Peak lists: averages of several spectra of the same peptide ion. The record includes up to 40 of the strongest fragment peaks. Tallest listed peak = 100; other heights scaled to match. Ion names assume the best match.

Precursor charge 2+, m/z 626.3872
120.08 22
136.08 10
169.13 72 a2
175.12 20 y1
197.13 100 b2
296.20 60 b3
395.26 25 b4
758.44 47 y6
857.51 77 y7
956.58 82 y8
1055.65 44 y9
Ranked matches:
  VPVVVEVILER (99%)
Modified residues: none | Molecular formula: C58H102N14O16 | Calculated monoisotopic mass: 1250.7598 Da | Cleavages seen: 5 of 10 | Species: Escherichia coli

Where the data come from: Sample source (organism): Escherichia coli. Precursor fragmentation: HCD.